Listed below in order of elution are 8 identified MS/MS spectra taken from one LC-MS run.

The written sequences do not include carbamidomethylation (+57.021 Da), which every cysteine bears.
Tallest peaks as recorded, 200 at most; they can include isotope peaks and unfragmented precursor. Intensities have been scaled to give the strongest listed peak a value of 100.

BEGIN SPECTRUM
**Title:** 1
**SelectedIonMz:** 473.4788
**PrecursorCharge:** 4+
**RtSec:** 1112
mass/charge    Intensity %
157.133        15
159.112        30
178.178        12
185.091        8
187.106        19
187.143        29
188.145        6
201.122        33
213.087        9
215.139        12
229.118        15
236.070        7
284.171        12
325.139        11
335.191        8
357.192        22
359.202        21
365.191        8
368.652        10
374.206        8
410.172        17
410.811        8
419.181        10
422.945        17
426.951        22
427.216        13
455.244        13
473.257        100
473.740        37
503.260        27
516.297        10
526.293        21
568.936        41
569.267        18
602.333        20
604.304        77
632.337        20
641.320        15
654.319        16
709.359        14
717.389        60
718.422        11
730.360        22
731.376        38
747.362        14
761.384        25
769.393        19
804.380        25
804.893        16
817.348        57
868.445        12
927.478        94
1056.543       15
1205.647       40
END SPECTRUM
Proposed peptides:
#1 VSPDNAGGHSTVQDELHK	90%
Molecular formula: C78H123N25O30
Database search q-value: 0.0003
Fragment ions: 159.112 (a_2) | 187.106 (b_2) | 284.171 (y_2) | 426.951 (y_16++++) | 526.293 (y_4) | 568.936 (y_16+++) | 569.267 (y_16+++ isotope) | 641.320 (y_5) | 654.319 (y_12++) | 769.393 (y_6) | 804.380 (b_16++) | 817.348 (b_9-H2O) | 868.445 (y_7) | 1056.543 (y_9)

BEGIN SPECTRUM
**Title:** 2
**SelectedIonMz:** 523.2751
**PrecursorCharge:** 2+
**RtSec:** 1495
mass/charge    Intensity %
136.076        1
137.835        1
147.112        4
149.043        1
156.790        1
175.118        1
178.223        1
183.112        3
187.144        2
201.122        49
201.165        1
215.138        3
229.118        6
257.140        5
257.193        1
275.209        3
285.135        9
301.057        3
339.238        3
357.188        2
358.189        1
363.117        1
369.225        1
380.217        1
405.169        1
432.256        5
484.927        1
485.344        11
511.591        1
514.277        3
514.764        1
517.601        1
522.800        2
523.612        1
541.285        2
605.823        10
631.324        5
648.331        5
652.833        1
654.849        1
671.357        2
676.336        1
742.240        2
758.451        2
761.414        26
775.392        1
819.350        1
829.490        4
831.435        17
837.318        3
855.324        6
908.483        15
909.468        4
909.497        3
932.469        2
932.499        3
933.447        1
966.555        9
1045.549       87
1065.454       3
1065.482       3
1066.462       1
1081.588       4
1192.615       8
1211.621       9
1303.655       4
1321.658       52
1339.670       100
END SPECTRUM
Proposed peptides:
#1 HFITDSGIR	90%
Molecular formula: C46H72N14O14
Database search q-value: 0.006
Fragment ions: 175.118 (y_1) | 257.140 (a_2) | 285.135 (b_2) | 432.256 (y_4) | 514.764 (p-NH3++) | 648.331 (y_6) | 761.414 (y_7) | 908.483 (y_8) | 1045.549 (p)
Probable co-eluting peptide: DLEEDHACIPLKK, charge 3, m/z 523.26; its peaks: 147.112 (y_1) | 229.118 (b_2) | 275.209 (y_2) | 485.344 (y_4) | 829.490 (y_7) | 966.555 (y_8) | 1081.588 (y_9) | 1339.670 (y_11)

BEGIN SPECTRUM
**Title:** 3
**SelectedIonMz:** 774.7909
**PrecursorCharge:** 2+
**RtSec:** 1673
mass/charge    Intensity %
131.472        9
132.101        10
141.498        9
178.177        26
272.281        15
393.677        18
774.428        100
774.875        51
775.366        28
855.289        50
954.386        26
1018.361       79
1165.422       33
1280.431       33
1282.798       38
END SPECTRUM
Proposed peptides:
#1 GPNDFYCDEM[Oxidation]ER	90%
Molecular formula: C63H89N17O25S2
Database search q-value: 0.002
Fragment ions: 855.289 (y_6) | 1018.361 (y_7) | 1165.422 (y_8) | 1280.431 (y_9)

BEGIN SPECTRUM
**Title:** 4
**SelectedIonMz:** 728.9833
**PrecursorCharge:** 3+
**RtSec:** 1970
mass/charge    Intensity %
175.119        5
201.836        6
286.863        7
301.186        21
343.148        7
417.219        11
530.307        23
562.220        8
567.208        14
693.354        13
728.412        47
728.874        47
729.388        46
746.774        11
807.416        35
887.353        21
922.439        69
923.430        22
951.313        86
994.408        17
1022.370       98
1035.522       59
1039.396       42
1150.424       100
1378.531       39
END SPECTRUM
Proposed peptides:
#1 [Acetyl]-M[Oxidation]EHHEDNAQLDNYLQNR	98%
Molecular formula: C89H133N29O34S
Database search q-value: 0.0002
Fragment ions: 175.119 (y_1) | 417.219 (y_3) | 530.307 (y_4) | 567.208 (b_9-NH3++) | 693.354 (y_5) | 807.416 (y_6) | 922.439 (y_7) | 951.313 (b_7) | 1022.370 (b_8) | 1035.522 (y_8) | 1150.424 (b_9) | 1378.531 (b_11)

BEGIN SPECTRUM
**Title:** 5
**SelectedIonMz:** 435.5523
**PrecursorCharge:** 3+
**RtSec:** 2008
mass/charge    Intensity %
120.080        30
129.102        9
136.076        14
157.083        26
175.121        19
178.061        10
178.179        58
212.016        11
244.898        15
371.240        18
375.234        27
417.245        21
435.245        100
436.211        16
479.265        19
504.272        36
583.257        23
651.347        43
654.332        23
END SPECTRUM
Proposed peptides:
#1 GHM[Oxidation]VAAAFESLR	90%
Molecular formula: C56H89N17O17S
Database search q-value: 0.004
Fragment ions: 120.080 (Imm-F) | 175.121 (y_1) | 375.234 (y_3) | 504.272 (y_4) | 583.257 (b_6) | 651.347 (y_5)

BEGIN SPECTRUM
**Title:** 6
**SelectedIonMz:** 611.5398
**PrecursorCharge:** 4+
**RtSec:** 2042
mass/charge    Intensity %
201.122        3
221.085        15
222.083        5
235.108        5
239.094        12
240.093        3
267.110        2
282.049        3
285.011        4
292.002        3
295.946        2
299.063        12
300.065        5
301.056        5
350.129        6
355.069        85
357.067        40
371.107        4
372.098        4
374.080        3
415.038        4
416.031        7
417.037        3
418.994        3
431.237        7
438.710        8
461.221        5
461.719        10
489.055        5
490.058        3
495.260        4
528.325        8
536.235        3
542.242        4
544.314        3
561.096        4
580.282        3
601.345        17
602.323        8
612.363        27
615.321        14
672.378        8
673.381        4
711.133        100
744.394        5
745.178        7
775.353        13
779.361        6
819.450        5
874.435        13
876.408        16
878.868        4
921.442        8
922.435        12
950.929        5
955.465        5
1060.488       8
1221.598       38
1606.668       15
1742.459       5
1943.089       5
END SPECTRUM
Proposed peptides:
#1 DVHNLYGHM[Oxidation]HLM[Oxidation]GSFAGLQQR	90%
Molecular formula: C105H159N33O31S2
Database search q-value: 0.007
Fragment ions: 431.237 (y_3) | 542.242 (b_9++) | 544.314 (y_4) | 601.345 (y_5) | 672.378 (y_6) | 673.381 (y_6 isotope) | 819.450 (y_7) | 1606.668 (b_14-H2O)

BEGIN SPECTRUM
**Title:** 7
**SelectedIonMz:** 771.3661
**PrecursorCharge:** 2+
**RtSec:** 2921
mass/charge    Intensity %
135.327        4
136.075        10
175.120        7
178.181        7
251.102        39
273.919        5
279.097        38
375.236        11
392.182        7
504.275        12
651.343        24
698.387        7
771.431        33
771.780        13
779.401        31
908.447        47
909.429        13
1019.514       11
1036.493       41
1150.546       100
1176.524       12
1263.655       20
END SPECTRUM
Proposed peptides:
#1 DYLNQEQFESLR	99%
Molecular formula: C67H100N18O24
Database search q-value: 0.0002
Fragment ions: 136.075 (Imm-Y) | 175.120 (y_1) | 251.102 (a_2) | 279.097 (b_2) | 375.236 (y_3) | 392.182 (b_3) | 504.275 (y_4) | 651.343 (y_5) | 779.401 (y_6) | 908.447 (y_7) | 1036.493 (y_8) | 1150.546 (y_9)

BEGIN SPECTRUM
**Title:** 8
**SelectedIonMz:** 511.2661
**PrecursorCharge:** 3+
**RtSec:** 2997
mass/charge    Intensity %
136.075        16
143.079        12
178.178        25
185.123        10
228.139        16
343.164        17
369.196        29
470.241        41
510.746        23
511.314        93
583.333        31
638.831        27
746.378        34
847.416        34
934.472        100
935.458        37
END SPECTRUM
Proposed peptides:
#1 AALNDLSTYITHGR	90%
Molecular formula: C66H106N20O22
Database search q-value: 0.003
Fragment ions: 136.075 (Imm-Y) | 143.079 (b_2) | 369.196 (y_3) | 470.241 (y_4) | 583.333 (y_5) | 746.378 (y_6) | 934.472 (y_8)

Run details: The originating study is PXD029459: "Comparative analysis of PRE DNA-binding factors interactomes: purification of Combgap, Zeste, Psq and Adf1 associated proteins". Origin (species): Drosophila melanogaster. Affinity purification coupled to mass spectrometry was used to identify proteins associated with four Polycomb Response Element DNA-binding factors (Combgap, Psq, Zeste and Adf1) in Drosophila. Nuclear extracts from S2 cells were immunoprecipitated with polyclonal antibodies against each factor or with non-immune rabbit IgG as a control, each in triplicate. Sample details: strain: S2 cells; material: nuclear extract; extract: immunoprecipitation eluate. Proteins were cut into peptides with trypsin. Measured on Orbitrap Fusion Lumos.